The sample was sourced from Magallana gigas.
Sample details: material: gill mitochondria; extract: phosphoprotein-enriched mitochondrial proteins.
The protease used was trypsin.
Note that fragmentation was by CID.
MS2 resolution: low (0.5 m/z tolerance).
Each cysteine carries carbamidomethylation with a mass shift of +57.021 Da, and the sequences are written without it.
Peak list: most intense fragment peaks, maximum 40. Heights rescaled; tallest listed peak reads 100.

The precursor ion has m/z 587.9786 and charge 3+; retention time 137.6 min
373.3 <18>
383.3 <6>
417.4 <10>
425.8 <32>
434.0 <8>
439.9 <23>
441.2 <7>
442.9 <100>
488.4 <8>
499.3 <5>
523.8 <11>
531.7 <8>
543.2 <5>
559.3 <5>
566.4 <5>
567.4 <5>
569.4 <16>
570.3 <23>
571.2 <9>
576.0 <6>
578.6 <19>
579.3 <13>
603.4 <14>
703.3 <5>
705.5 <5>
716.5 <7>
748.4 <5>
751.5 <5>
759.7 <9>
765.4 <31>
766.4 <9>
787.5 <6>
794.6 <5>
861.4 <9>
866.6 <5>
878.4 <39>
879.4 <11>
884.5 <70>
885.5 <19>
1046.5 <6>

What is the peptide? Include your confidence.
  IMYDQNIPALDSILR [very high, 99%]

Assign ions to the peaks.
y(8)++ at 442.9 | y(8) at 884.5 | b(7) at 878.4 | b(6) at 765.4 | b(7)++ at 439.9 | y(8) 13C at 885.5 | y(5) at 603.4 | b(9)++ at 523.8 | b(7) 13C at 879.4 | b(6) 13C at 766.4 | y(13)++ at 759.7 | b(7)-NH3 at 861.4 | y(4) at 488.4 | y(8)-H2O++ at 434.0 | y(6) at 716.5 | b(9) at 1046.5 | y(7) at 787.5 | b(6)-NH3 at 748.4 | y(8)-H2O at 866.6 | b(14)++ at 794.6 | y(9)++ at 499.3

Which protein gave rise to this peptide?
Uncharacterized protein (CGI_10004799, K1PQA1), residues 35 to 49.